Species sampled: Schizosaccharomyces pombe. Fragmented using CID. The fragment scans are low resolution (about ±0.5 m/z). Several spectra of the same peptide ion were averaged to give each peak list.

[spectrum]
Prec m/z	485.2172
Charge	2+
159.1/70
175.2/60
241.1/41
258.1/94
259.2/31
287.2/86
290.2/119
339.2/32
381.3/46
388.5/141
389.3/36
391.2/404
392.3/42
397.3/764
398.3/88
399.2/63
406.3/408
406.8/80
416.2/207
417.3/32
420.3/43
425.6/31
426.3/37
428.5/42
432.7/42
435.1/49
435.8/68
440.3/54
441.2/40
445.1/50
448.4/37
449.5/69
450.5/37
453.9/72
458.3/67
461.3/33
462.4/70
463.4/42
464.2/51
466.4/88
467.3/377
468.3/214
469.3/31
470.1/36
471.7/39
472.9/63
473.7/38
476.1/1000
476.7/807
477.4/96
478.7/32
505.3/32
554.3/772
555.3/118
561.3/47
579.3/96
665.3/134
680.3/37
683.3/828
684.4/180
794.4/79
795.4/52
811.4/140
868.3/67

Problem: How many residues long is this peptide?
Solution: 8 residues in total.

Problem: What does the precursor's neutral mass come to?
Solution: 968.420 Da, i.e. (m/z − 1.00728) × 2.

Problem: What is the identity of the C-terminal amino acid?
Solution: Residue: arginine (R).

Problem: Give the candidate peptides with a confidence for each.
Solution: TGQEYTDR (99%)

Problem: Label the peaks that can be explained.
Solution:
ion	m/z
b2	159.1
y1	175.2
b3	287.2
y2	290.2
y3	391.2
y3 13C	392.3
y6^2	406.3
b4	416.2
b4 13C	417.3
precursor-H2O^2	476.1
y4	554.3
y4 13C	555.3
b5-H2O	561.3
b5	579.3
y5-H2O	665.3
b6	680.3
y5	683.3
y5 13C	684.4
y6-NH3	794.4
b7	795.4
y6	811.4